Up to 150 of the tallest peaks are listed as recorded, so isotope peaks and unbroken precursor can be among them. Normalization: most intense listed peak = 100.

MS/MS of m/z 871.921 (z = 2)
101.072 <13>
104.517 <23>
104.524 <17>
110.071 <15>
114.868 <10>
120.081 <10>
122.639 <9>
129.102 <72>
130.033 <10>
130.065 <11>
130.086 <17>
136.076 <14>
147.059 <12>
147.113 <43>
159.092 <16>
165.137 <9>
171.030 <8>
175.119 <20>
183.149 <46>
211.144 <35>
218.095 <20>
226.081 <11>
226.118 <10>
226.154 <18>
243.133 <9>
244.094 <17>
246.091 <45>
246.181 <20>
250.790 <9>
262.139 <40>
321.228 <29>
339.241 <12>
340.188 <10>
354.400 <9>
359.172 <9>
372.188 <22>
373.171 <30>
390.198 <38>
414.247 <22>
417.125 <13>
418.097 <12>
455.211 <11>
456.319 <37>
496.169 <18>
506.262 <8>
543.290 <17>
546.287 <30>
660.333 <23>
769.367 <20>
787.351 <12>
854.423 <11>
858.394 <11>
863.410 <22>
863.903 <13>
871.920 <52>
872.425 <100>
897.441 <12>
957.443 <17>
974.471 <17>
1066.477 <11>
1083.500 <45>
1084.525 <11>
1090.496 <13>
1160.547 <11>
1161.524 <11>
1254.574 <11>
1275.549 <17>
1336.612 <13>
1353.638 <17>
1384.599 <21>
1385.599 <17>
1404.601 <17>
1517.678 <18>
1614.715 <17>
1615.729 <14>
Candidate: KPLEDADQWNGVQDK
ID confidence: 99%
Elemental formula: C75H115N21O27
Share of listed intensity explained: 64%
Bond coverage: 13 of 14
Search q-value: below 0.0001
Organism: Bordetella bronchiseptica
Neutral mass: 1741.827 Da
Order not shown by the fragments: A6-D7
Fragment annotation: imm Q 101.072 | y1-H2O 129.102 | y1-NH3 130.086 | y1 147.113 | imm W 159.092 | PL-CO internal 183.149 | PL internal 211.144 | b2 226.154 | LE internal 243.133 | DQ internal 244.094 | y2 262.139 | b3-H2O 321.228 | b3 339.241 | PLE internal 340.188 | y3-H2O 372.188 | y3-NH3 373.171 | y3 390.198 | PLED internal 455.211 | y5 546.287 | y6 660.333 | b7 769.367 | parent-NH3^2+ 863.410 | parent^2+ 871.920 | parent^2+ iso1 872.425 | b8 897.441 | y8-NH3 957.443 | y8 974.471 | b9-NH3 1066.477 | b9 1083.500 | y10 1160.547 | b11 1254.574 | y11 1275.549 | b12-NH3 1336.612 | b12 1353.638 | y12 1404.601 | y13 1517.678 | y14 1614.715 | y14 iso1 1615.729

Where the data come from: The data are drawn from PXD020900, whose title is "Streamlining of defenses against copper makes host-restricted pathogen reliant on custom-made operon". Organism: Bordetella bronchiseptica. Recorded for this sample: material: cells; medium: Stainer-Scholte medium. Proteolytic enzyme: trypsin. Data acquired on Q Exactive.